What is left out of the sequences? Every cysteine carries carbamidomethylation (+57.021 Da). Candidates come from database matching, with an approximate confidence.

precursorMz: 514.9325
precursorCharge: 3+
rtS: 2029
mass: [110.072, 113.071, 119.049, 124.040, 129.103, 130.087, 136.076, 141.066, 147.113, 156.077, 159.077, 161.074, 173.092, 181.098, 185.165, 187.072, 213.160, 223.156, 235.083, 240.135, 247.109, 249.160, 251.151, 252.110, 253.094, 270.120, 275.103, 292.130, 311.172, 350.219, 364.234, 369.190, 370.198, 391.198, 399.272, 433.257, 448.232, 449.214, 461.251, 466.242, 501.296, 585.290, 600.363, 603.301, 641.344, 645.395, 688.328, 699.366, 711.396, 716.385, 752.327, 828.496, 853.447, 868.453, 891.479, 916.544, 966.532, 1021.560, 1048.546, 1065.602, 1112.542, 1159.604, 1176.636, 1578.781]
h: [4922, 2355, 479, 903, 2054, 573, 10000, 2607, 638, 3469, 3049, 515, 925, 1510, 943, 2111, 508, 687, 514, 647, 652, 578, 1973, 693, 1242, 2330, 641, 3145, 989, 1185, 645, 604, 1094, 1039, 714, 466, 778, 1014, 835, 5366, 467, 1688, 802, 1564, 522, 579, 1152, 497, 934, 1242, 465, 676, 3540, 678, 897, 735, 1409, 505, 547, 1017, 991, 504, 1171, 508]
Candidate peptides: {"GEYQVIHLHPVNH": 0.99}
PTMs: none; Formula: C70H103N21O19; Calculated monoisotopic mass: 1541.7739 Da; Cleavages seen: 10 of 12; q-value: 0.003; Neutral mass: 1541.776 Da; Stretches of unproven order: G1-E2, Y3-Q4
Marked peaks: imm(H) at 110.07; imm(Y) at 136.08; y(1) at 156.08; a(2) at 159.08; VI-CO internal at 185.17; b(2) at 187.07; VI internal at 213.16; IH-CO internal at 223.16; IH internal at 251.15; y(2)-H2O at 252.11; y(2)-NH3 at 253.09; y(2) at 270.12; YQ internal at 292.13; PVN internal at 311.17; VIH internal at 350.22; IHL internal at 364.23; y(3) at 369.19; YQV internal at 391.20; y(4)-H2O at 448.23; y(4)-NH3 at 449.21; y(4) at 466.24; IHLH internal at 501.30; y(5) at 603.30; y(6) at 716.39; y(7) at 853.45; y(8) at 966.53; y(9) at 1065.60; y(10)-NH3 at 1176.64

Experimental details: Conditions of this sample: organism: Treponema phagedenis; material: cell pellet. enzyme=trypsin. For these measurements the instrument was Q Exactive.